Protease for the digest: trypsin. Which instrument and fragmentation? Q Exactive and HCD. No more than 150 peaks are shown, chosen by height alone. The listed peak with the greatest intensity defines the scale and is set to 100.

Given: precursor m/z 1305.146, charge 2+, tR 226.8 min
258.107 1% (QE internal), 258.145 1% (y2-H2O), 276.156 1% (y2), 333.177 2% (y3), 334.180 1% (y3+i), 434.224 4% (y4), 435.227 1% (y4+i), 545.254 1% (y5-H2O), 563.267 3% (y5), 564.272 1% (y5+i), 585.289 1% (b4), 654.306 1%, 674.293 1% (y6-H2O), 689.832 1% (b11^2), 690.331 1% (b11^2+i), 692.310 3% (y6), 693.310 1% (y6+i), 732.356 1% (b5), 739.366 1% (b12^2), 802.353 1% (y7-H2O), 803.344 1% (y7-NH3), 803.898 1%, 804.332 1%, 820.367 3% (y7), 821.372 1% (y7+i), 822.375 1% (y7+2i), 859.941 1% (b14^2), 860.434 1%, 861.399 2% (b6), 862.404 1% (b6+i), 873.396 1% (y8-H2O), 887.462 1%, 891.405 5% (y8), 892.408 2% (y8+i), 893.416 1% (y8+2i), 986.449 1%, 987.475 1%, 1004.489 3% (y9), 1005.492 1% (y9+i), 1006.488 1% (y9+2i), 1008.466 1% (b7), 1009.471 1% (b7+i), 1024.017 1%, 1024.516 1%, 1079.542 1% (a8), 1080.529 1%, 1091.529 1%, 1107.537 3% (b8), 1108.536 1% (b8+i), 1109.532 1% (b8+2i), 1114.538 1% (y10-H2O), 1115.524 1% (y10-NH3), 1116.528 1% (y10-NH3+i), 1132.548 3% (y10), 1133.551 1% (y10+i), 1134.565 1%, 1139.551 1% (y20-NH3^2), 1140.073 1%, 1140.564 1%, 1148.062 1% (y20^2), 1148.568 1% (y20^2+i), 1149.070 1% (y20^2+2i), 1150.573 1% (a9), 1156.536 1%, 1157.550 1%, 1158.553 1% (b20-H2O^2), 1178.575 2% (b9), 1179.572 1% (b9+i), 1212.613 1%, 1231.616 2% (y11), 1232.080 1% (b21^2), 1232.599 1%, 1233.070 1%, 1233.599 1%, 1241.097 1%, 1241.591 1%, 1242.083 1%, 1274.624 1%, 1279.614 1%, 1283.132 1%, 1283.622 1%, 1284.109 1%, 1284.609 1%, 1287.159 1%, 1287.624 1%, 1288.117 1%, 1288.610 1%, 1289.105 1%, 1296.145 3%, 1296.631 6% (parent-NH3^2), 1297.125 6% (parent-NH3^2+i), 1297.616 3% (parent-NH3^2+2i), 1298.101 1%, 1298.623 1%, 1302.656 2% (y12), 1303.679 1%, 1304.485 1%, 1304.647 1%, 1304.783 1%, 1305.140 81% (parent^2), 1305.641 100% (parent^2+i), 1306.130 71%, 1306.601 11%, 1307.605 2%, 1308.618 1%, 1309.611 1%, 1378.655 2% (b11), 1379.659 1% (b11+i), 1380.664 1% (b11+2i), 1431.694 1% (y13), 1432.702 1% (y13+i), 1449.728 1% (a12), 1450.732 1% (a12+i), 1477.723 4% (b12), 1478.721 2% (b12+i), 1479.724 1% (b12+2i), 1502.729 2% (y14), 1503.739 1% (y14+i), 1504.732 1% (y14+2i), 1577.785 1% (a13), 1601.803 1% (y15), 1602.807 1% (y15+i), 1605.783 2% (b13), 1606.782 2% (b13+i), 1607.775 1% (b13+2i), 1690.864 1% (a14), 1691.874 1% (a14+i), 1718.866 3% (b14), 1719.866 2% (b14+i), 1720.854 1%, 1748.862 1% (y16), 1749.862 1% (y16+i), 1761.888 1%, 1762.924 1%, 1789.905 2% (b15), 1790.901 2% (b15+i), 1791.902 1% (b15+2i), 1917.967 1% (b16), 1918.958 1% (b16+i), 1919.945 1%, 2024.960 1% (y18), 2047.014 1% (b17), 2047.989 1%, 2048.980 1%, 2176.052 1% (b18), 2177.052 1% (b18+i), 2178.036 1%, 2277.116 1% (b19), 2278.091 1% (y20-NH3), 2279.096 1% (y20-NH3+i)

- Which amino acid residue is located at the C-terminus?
  K = lysine.

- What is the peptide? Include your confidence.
  WQNRFEFVAEAVQLAQEETGEK
Posterior probability: 0.90
Other possibilities: none found

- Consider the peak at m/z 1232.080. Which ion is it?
  What appears at m/z 1232.080 is b21^2, namely the first 21 residues (WQNRFEFVAEAVQLAQEETGE), charge 2+.

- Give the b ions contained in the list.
  b4, b5, b6, b7, b8, b9, b11, b12, b13, b14, b15, b16, b17, b18, b19 and b21.

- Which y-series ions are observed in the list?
  y2, y3, y4, y5, y6, y7, y8, y9, y10, y11, y12, y13, y14, y15, y16, y18 and y20.

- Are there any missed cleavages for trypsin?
  Missed cleavages: 1; C-terminal to R4.